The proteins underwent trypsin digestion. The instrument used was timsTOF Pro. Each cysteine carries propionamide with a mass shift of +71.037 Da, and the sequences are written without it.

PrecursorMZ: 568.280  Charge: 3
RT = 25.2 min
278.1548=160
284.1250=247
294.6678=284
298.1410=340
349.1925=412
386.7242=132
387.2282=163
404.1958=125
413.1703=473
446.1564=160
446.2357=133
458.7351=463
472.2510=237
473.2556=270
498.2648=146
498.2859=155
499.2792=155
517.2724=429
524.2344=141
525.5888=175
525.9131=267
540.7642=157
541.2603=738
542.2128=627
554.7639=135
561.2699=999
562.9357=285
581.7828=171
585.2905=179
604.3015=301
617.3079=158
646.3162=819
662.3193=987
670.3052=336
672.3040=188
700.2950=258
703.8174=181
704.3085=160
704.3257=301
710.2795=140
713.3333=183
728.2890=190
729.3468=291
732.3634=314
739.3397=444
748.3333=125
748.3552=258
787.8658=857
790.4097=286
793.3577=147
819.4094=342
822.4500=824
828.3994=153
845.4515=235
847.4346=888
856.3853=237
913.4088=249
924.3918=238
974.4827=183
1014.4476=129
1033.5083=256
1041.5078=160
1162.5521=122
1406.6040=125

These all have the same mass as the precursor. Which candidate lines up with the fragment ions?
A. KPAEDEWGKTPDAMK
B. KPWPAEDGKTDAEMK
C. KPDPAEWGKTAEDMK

KPAEDEWGKTPDAMK, candidate A. Matched fragment ions of the b and y series: 19 for A, 4 for B and 4 for C.

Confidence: 99%
Annotation:
ion	m/z
y(2)	278.1548
int(PDA)	284.1250
int(PAE)	298.1410
y(3)	349.1925
int(PAED)	413.1703
b(5)-NH3	524.2344
b(5)	541.2603
int(PAEDE)	542.2128
y(5)	561.2699
y(10)++	581.7828
y(6)	662.3193
b(6)	670.3052
y(12)++	703.8174
b(13)-H2O++	704.3257
b(13)++	713.3333
int(PAEDEW)	728.2890
y(13)++	739.3397
y(14)++	787.8658
y(7)	790.4097
y(8)	847.4346
b(7)	856.3853
b(8)	913.4088
y(9)	1033.5083
b(9)	1041.5078
y(10)	1162.5521
y(12)	1406.6040